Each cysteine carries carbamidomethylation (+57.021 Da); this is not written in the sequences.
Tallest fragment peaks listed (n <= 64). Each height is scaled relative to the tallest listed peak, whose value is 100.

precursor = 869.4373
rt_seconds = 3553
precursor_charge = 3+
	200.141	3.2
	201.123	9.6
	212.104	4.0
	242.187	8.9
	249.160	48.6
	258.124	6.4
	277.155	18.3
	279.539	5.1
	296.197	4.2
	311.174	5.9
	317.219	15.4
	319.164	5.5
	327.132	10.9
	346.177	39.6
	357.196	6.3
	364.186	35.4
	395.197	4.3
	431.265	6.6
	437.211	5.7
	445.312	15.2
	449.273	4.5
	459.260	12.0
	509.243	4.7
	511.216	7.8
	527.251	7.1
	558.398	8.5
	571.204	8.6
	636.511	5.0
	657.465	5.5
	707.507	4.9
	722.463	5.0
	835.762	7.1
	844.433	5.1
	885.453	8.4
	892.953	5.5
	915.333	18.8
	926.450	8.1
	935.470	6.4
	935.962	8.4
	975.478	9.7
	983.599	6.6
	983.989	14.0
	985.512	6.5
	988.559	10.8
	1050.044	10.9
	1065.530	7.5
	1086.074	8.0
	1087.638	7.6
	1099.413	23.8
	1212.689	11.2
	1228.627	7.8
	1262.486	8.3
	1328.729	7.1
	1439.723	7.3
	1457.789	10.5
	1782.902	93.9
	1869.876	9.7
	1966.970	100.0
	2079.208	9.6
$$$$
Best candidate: YISLYPSPNDEDQTDPNVIKGLK
Conf.: 99%
PTMs: none; Elemental formula: C116H180N28O40; Calculated mass: 2605.2912 Da; Mass error: -0.4 ppm; Intensity explained: 66%; Backbone bonds with an ion: 12 of 22; Species: Candida albicans
Matched peaks: y3 +GLK at 317.219, y4 +K at 445.312, y5 +I at 558.398, y6 +V at 657.465, y9 +DPN at 983.599, y11 +QT at 1212.689, y16 at 1782.902, y17^2 +S at 935.470, y18 +P at 1966.970, y18^2 at 983.989, y19^2 +Y at 1065.530, b2 +YI at 277.155, b3 +S at 364.186, y2-18 at 242.187, y13-17 at 1439.723, y17-18^2 at 926.450, y18-17^2 at 975.478, b3-18 at 346.177, b4-18 at 459.260, a2 at 249.160, IS internal at 201.123, PN internal at 212.104, PNV internal at 311.174, PND internal at 327.132, PSPND internal at 511.216

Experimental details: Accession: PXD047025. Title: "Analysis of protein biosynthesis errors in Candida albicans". Source species: Candida albicans. Experimental condition: strain: T0; genotype: wild type; material: cells; medium: YPD; time: exponential phase (OD 1.0-1.5). The peptides come from proteins digested with trypsin. Note that the instrument was Q Exactive.